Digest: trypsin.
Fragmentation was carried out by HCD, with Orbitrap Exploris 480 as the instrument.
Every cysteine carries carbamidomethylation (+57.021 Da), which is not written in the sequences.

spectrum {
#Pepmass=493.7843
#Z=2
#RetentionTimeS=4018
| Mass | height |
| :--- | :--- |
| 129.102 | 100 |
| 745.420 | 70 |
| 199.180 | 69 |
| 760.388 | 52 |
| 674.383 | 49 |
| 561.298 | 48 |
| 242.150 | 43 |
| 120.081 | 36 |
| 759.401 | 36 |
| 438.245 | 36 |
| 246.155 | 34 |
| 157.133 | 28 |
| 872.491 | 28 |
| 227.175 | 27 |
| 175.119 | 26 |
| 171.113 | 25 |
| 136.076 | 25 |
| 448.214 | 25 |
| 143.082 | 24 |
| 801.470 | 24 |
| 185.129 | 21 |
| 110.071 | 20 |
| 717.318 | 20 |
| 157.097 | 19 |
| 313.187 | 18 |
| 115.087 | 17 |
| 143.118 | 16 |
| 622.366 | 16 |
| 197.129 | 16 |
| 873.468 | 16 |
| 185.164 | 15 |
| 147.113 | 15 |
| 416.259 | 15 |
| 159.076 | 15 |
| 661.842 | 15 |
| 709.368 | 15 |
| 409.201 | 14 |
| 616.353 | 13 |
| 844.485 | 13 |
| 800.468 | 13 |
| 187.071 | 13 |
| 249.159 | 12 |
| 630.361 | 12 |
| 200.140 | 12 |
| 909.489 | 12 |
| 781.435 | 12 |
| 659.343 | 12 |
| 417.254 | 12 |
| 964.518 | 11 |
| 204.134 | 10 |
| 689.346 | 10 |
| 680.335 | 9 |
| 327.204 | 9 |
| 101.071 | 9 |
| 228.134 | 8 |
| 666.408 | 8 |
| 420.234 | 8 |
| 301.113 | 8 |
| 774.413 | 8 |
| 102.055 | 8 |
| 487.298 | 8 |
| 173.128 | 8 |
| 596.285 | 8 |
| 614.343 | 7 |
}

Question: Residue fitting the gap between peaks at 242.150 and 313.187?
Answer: The residue matching the gap of 71.037 is alanine (A), residue mass 71.037.

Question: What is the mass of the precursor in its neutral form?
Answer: Neutral mass = 2 × (m/z − 1.00728) = 985.554 Da.

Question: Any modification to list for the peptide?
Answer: None.

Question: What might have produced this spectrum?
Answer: AAVALLSDAR (confidence 0.99)

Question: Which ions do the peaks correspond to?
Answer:
- 175.119: y1
- 246.155: y2
- 448.214: y4
- 561.298: y5
- 674.383: y6
- 745.420: y7
- 844.485: y8
- 143.082: b2
- 242.150: b3
- 313.187: b4
- 115.087: a2

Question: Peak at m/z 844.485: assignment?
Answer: Peak m/z 844.485 -> y8: the last 8 residues (VALLSDAR), charge 1+.

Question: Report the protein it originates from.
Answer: DNA 3'-5' helicase (RL0026, Q1MND1, Rhizobium johnstonii), residues 164 to 173; number of other genes with the same peptide: 7.

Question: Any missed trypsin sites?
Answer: Zero.